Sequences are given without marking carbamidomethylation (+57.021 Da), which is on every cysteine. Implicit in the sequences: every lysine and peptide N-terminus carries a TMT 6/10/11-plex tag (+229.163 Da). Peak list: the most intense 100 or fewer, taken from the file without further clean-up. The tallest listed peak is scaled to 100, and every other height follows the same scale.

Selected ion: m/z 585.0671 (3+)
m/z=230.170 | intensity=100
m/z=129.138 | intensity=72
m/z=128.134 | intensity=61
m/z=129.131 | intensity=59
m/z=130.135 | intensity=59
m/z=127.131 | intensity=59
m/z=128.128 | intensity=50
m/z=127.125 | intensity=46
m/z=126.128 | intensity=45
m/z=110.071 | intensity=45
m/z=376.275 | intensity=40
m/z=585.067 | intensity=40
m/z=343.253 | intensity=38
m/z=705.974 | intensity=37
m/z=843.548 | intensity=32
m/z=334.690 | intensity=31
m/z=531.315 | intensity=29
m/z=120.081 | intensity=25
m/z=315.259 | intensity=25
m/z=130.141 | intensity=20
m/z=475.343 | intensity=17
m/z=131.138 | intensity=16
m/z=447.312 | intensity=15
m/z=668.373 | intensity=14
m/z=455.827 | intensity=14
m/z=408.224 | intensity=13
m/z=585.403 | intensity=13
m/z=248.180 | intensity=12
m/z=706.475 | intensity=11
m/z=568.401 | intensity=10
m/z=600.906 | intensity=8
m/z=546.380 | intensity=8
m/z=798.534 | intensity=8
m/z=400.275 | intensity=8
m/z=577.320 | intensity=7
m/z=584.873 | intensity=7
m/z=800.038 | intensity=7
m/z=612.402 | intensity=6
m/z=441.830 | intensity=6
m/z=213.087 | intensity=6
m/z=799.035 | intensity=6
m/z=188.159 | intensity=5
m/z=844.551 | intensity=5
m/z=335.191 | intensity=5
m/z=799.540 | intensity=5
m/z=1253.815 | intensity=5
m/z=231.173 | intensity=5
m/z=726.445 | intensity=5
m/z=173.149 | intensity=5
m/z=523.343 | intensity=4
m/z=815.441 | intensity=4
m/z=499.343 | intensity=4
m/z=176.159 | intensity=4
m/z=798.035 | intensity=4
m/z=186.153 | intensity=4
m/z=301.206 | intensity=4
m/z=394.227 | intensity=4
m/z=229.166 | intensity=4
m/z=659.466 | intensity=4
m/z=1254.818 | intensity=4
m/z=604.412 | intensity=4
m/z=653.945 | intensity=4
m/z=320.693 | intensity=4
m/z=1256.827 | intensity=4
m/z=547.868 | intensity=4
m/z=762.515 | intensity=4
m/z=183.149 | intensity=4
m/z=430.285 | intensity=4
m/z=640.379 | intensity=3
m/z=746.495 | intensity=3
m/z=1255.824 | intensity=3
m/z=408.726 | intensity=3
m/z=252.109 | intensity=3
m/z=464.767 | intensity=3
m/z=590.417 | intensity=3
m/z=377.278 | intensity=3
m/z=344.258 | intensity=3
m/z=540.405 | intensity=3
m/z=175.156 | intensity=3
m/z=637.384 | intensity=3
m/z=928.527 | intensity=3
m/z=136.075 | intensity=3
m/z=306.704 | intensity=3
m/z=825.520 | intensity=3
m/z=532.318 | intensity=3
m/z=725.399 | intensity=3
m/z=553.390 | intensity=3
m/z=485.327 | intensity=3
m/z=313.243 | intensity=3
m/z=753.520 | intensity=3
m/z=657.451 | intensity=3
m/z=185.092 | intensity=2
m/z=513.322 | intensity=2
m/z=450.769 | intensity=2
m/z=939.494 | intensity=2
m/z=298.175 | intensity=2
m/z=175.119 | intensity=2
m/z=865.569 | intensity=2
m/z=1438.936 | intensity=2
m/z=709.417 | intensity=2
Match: LPLKPSLVAK
Probability correct: 99%
Elemental formula: C75[13C]12H152N15[15N]3O18
Calculated monoisotopic mass: 1752.1846 Da
Error: -2.9 ppm
Matched intensity: 70%
Cleavages seen: 9 of 9
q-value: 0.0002
Source protein: Phosphatidylinositol 4-phosphate 3-kinase C2 domain-containing subunit alpha (Pik3c2a, Q61194)
Protein positions: 1093-1102
Precursor neutral mass: 1752.179 Da
Stretches of unproven order: none
Labelled peaks: 230.170 cleaved tag, 129.138 reporter ion, 128.134 reporter ion, 129.131 reporter ion, 130.135 reporter ion, 127.131 reporter ion, 128.128 reporter ion, 127.125 reporter ion, 126.128 reporter ion, 376.275 y1, 585.067 prec(3+), 343.253 b1, 705.974 y9(2+), 843.548 y6, 315.259 a1, 130.141 reporter ion, 131.138 reporter ion, 447.312 y2, 455.827 b4(2+), 585.403 prec(3+) M+1, 706.475 y9(2+) M+1, 568.401 internal PLK, 600.906 y7(2+), 546.380 y3, 844.551 y6 M+1, 231.173 cleaved tag M+1, 659.466 y4, 604.412 b7(2+), 653.945 b8(2+), 547.868 b6(2+), 430.285 y2-17, 746.495 y5, 377.278 y1 M+1, 344.258 b1 M+1, 553.390 b3, 657.451 y8(2+), 298.175 internal PSL, 865.569 internal PLKPSL

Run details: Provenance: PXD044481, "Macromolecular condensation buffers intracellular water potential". Sample species: Mus musculus. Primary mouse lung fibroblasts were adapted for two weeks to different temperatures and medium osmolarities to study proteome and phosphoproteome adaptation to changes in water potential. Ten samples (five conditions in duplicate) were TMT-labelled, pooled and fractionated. The protease used was trypsin. For these measurements the instrument was Q Exactive and fragmentation was done by HCD.